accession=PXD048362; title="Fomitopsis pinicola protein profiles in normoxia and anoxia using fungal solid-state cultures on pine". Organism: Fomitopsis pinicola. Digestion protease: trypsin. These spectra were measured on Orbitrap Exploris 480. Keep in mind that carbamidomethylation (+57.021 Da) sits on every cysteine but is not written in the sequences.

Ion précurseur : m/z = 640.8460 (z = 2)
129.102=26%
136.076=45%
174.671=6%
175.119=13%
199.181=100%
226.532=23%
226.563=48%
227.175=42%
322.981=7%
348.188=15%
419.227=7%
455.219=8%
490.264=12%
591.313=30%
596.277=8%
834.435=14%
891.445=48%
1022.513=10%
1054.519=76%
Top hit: IIYGGSVTAANSK
Estimated probability: 99%
Monoisotopic mass: 1279.6772 Da
Precursor error: +0.2 ppm
Explained intensity: 77%
Bond coverage: 7 of 12
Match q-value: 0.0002
Protein: Triosephosphate isomerase (FOMPIDRAFT_1057692, S8FUL8)
Position in protein: 208-220
Neutral mass: 1279.677 Da
Residues whose order the peaks leave open: G5-S6, V7-T8, N11-K13
Identified fragments: 348.188 (y3); 419.227 (y4); 490.264 (y5); 834.435 (y9); 891.445 (y10); 1054.519 (y11); 227.175 (b2); 591.313 (b6); 129.102 (y1-H2O); 199.181 (a2); 136.076 (immonium Y)